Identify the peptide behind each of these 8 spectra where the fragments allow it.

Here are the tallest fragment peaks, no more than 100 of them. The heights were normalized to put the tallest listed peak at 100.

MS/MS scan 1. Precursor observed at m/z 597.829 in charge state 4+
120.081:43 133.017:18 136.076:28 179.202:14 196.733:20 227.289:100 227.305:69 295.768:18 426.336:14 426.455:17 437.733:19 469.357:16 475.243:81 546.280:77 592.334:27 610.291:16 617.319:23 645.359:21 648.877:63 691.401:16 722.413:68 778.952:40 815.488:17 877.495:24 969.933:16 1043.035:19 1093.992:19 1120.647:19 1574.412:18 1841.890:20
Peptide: VPLHISTVAHQLFLAGSAAGWGR
Conf.: probable, 90%
Competing matches: nothing close
Ions assigned: {"475.243": "y4", "546.280": "y5", "722.413": "b13(2+)", "648.877": "b12(2+)", "120.081": "imm. F", "778.952": "b14(2+)", "592.334": "b11(2+)", "877.495": "b17-18(2+)", "617.319": "y6"}

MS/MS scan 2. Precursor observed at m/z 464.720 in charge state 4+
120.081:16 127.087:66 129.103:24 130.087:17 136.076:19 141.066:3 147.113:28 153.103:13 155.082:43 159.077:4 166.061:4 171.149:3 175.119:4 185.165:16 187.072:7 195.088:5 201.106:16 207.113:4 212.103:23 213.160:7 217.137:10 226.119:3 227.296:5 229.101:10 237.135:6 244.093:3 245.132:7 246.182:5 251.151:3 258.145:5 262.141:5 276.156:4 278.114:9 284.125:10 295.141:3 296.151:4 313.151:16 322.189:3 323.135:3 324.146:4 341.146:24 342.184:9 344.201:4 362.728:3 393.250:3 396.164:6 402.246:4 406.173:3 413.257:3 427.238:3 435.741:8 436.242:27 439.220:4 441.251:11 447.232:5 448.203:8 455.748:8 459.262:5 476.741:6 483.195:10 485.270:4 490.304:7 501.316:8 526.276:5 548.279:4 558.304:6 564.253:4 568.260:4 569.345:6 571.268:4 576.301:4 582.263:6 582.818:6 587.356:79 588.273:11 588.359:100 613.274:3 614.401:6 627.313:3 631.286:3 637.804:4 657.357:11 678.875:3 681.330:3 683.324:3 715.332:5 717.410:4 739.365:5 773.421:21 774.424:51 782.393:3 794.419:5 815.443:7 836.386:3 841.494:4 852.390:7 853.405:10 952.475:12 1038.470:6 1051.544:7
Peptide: HGGSGSVVHWHFEYEK
Conf.: secure, 99%
Competing matches: nothing close
Ions assigned: {"147.113": "y1", "129.103": "y1-18", "136.076": "imm. Y", "130.087": "y1-17", "120.081": "imm. F", "588.273": "y8(2+)", "483.195": "b6", "852.390": "y6", "1038.470": "y7", "582.263": "b7", "396.164": "b5", "715.332": "y5", "258.145": "y2-18", "195.088": "b2", "571.268": "b11(2+)", "564.253": "b7-18", "439.220": "y3", "637.804": "y9(2+)", "276.156": "y2", "568.260": "y4", "681.330": "b8"}

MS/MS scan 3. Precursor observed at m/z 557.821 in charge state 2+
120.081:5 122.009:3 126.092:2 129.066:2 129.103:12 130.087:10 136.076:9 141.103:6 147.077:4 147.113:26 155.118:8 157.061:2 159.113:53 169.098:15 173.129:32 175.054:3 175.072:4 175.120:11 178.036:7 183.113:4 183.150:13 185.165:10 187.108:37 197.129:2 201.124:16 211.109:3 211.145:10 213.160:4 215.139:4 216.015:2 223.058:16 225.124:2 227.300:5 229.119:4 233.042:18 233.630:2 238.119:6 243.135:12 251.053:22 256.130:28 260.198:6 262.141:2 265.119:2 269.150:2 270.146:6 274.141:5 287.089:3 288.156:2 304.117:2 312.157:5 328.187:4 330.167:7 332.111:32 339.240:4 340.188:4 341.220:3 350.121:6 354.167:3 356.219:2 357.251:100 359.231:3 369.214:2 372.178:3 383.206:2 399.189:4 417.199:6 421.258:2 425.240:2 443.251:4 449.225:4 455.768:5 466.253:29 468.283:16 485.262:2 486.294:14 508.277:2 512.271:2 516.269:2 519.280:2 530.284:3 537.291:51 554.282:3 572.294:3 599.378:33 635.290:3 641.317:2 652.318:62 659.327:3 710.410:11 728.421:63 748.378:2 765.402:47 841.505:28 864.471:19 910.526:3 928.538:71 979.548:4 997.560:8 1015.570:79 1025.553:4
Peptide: VSSLELEPIK
Conf.: secure, 99%
Competing matches: nothing close
Ions assigned: {"357.251": "y3", "1015.570": "y9", "928.538": "y8", "728.421": "y6", "159.113": "a2", "187.108": "b2", "599.378": "y5", "173.129": "int(SL-28)", "841.505": "y7", "256.130": "b3-18", "147.113": "y1", "468.283": "y4-18", "201.124": "int(SL)", "169.098": "b2-18", "486.294": "y4", "183.150": "int(PI-28)", "129.103": "y1-18", "243.135": "int(LE)", "710.410": "y6-18", "130.087": "y1-17", "211.145": "int(PI)", "997.560": "y9-18", "330.167": "int(SLE)", "260.198": "y2", "417.199": "int(SSLE)", "270.146": "int(SSL-18)", "455.768": "y8-18(2+)", "274.141": "b3", "312.157": "int(SLE-18)", "183.113": "int(SL-18)", "339.240": "y3-18", "147.077": "int(SS-28)", "215.139": "int(LE-28)", "340.188": "int(LEP)", "175.072": "int(SS)", "443.251": "int(SLEL)", "372.178": "int(ELE)", "910.526": "y8-18", "354.167": "int(ELE-18)", "225.124": "int(LE-18)", "421.258": "y7(2+)", "485.262": "int(LELE)", "288.156": "int(SSL)", "516.269": "b5", "356.219": "int(LEL)", "369.214": "b4-18", "157.061": "int(SS-18)"}

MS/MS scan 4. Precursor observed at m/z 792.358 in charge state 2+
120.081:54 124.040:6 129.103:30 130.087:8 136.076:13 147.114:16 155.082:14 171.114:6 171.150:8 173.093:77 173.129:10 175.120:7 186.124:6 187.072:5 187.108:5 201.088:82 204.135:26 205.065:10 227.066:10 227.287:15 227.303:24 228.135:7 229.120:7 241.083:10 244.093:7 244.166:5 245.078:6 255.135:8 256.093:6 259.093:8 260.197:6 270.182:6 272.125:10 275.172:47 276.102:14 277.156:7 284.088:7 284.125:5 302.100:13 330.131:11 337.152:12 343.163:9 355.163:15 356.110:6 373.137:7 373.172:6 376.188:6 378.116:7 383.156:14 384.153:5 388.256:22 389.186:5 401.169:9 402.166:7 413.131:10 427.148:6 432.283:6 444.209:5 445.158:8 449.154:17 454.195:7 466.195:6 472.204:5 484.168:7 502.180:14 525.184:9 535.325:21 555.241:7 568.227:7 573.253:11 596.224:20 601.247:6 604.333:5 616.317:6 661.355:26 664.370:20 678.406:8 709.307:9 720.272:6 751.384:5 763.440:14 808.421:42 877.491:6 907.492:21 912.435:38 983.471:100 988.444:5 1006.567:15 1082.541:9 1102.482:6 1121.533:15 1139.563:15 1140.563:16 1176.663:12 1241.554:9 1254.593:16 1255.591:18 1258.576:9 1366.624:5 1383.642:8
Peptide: AEEDGVAC(mmts)VEFIAGK
Conf.: secure, 99%
Competing matches: nothing close
Ions assigned: {"983.471": "y9", "201.088": "b2", "173.093": "a2", "120.081": "imm. F", "275.172": "y3", "912.435": "y8", "129.103": "y1-18", "204.135": "y2", "388.256": "y4", "535.325": "y5", "664.370": "y6", "1255.591": "y12 isotope", "449.154": "int(AC(mmts)VE)", "1254.593": "y12", "147.114": "y1", "1140.563": "y11 isotope", "1139.563": "y11", "763.440": "y7", "502.180": "b5", "302.100": "int(EDG)", "330.131": "b3", "573.253": "a6", "227.066": "int(ED-18)", "241.083": "int(EE-18)", "272.125": "int(DGV)", "1082.541": "y10", "525.184": "int(C(mmts)VEF)", "343.163": "int(DGVA)", "401.169": "int(EDGV)", "1383.642": "y13", "130.087": "y1-17", "445.158": "b4", "259.093": "int(EE)", "284.088": "int(EDG-18)", "378.116": "int(C(mmts)VE)", "484.168": "b5-18", "229.120": "int(VE)", "228.135": "int(GVA)", "186.124": "y2-18", "171.114": "int(VA)", "245.078": "int(ED)", "376.188": "int(VEF)", "427.148": "b4-18", "601.247": "b6", "187.108": "y2-17"}

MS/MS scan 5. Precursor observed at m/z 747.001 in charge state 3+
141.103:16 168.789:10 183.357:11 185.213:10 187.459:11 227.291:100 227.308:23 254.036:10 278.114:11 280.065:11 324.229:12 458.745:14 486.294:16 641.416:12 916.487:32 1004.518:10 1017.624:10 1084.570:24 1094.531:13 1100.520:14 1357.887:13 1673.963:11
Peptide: DTTGSNWFDMPAPTMTPELK
Conf.: uncertain, 60%
Competing matches: anything else, uncertain, 40%
Ions assigned: {"916.487": "y8", "1084.570": "y10", "486.294": "y4", "458.745": "y8(2+)"}

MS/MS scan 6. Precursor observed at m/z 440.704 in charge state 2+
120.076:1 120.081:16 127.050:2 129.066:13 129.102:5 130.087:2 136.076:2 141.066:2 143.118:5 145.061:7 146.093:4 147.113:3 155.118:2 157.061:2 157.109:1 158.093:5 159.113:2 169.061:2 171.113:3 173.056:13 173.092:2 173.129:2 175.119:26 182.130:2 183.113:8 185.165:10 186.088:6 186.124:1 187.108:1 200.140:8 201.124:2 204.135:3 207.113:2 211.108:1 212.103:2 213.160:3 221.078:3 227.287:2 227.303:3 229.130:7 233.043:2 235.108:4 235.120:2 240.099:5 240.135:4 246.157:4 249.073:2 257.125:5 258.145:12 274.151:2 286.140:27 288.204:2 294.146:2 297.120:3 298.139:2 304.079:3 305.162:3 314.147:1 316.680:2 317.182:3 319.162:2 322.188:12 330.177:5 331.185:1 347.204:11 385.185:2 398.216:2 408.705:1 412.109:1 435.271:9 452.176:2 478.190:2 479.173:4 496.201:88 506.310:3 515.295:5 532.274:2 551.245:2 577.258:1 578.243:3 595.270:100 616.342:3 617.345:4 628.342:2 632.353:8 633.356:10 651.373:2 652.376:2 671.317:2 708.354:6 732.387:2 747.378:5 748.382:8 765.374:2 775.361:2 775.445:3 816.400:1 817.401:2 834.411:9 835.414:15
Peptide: DGLVC(mmts)TAR
Conf.: secure, 99%
Competing matches: nothing close
Protein match: Delta(24)-sterol reductase (DIM, Q39085); Position in protein: 82-89
Ions assigned: {"595.270": "y5", "496.201": "y4", "286.140": "b3", "175.119": "y1", "173.056": "b2", "258.145": "a3", "347.204": "y3", "185.165": "int(LV-28)", "229.130": "y2-17", "145.061": "a2", "708.354": "y6", "158.093": "y1-17", "330.177": "y3-17", "143.118": "int(GL-28)", "479.173": "y4-17", "246.157": "y2", "171.113": "int(GL)", "213.160": "int(LV)", "578.243": "y5-17", "221.078": "int(VC(mmts)-28)", "478.190": "y4-18", "249.073": "int(VC(mmts))", "298.139": "y5(2+)", "765.374": "y7", "173.092": "int(TA)", "157.109": "y1-18", "577.258": "y5-18"}

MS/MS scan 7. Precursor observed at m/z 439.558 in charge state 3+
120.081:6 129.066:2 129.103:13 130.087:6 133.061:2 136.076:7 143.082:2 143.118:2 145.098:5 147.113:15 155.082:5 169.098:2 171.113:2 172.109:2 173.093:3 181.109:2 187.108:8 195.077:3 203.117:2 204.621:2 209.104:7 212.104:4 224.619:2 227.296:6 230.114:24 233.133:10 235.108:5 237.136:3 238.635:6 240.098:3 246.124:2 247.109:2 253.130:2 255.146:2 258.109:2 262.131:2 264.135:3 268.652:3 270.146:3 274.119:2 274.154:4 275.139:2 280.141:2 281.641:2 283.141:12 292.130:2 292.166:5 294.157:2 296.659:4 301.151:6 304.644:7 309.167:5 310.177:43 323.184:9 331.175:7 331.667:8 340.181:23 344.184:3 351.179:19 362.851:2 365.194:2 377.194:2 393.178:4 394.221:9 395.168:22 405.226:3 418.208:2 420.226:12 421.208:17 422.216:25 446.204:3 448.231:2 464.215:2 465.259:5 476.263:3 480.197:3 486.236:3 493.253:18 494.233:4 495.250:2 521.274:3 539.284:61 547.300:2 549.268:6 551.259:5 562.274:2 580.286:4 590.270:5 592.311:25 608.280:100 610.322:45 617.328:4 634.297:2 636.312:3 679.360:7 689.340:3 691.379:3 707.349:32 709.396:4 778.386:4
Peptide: GGVHAADVATQYK
Conf.: secure, 99%
Competing matches: nothing close
Ions assigned: {"608.280": "b7", "539.284": "y4", "610.322": "y5", "310.177": "y2", "707.349": "b8", "422.216": "b5", "592.311": "y5-18", "230.114": "int(TQ)", "395.168": "int(HAAD)", "351.179": "b4", "493.253": "b6", "421.208": "y3-17", "147.113": "y1", "129.103": "y1-18", "283.141": "int(ATQ-18)", "420.226": "y3-18", "323.184": "a4", "394.221": "a5", "209.104": "int(HA)", "136.076": "imm. Y", "304.644": "b7(2+)", "130.087": "y1-17", "301.151": "int(ATQ)", "145.098": "int(AT-28)", "465.259": "a6", "292.166": "y2-18", "155.082": "int(AT-18)", "590.270": "b7-18", "393.178": "int(TQY)", "778.386": "b9", "709.396": "y6", "296.659": "y5-18(2+)", "580.286": "a7", "212.104": "int(TQ-18)", "270.146": "y4(2+)", "689.340": "b8-18", "173.093": "int(AT)", "264.135": "int(QY-28)", "237.136": "int(VH)", "521.274": "y4-18", "691.379": "y6-18", "292.130": "int(QY)", "143.118": "int(VA-28)", "464.215": "int(ATQY)", "448.231": "y8(2+)", "280.141": "int(HAA)", "258.109": "int(AAD)", "143.082": "int(AA)", "294.157": "int(GVH)", "495.250": "b11-18(2+)", "365.194": "int(GVHA)", "171.113": "int(VA)", "181.109": "int(HA-28)"}

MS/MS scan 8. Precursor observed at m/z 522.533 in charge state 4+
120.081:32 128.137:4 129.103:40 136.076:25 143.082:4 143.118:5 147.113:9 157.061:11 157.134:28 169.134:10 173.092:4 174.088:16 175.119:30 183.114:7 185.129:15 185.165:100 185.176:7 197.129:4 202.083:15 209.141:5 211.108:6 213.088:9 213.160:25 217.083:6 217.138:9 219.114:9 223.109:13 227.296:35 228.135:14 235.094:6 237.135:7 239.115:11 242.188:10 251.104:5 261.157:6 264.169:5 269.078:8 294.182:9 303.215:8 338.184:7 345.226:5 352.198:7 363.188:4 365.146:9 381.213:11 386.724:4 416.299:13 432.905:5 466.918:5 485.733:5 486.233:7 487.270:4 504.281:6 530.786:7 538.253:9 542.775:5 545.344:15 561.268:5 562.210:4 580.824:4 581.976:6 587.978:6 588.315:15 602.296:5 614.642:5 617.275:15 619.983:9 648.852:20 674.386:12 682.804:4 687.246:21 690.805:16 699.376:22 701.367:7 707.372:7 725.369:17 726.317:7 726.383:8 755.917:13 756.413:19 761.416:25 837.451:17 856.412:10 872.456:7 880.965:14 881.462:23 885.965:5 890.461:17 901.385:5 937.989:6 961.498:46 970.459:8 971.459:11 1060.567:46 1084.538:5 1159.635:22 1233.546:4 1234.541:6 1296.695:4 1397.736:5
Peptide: VLNSYLTHVVAESEEIKR
Conf.: secure, 99%
Competing matches: nothing close
Protein match: AAA-ATPase At2g18193 (At2g18193, Q8GW96); Position in protein: 154-171
Ions assigned: {"185.165": "a2", "961.498": "y8", "1060.567": "y9", "175.119": "y1", "136.076": "imm. Y", "761.416": "y6", "213.160": "b2", "881.462": "y15(2+) isotope", "699.376": "y12(2+)", "1159.635": "y10", "648.852": "y11(2+)", "756.413": "y13(2+) isotope", "837.451": "y14(2+)", "890.461": "y7", "174.088": "int(NS-28)", "545.344": "y4", "202.083": "int(NS)", "880.965": "y15(2+)", "228.135": "int(LN)", "755.917": "y13(2+)", "416.299": "y3", "223.109": "int(SY-28)", "674.386": "y5", "239.115": "int(TH)", "381.213": "y6(2+)", "242.188": "int(IK)", "365.146": "int(NSY)", "303.215": "y2", "237.135": "int(HV)", "530.786": "y9(2+)", "338.184": "int(THV)", "707.372": "b13(2+)", "872.456": "y7-18", "352.198": "int(LTH)", "937.989": "y16(2+)", "504.281": "y13(3+)", "217.083": "int(ES)", "209.141": "int(HV-28)", "264.169": "y4-18(2+)", "1397.736": "y12", "251.104": "int(SY)", "432.905": "y11(3+)", "1296.695": "y11"}

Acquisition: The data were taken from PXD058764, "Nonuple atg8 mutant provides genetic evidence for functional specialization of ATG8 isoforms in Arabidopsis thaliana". Biological source: Arabidopsis thaliana. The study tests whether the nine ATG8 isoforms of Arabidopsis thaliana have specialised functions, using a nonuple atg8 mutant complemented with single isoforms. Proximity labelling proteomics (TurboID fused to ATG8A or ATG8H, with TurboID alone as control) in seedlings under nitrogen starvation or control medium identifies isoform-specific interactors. Experimental condition: strain: Col-0; material: seedlings, 7-day-old; extract: streptavidin pull-down of biotinylated proteins, on-bead trypsin digest. Proteins were proteolysed with trypsin. Instrument: Orbitrap Exploris 480; fragmentation: HCD.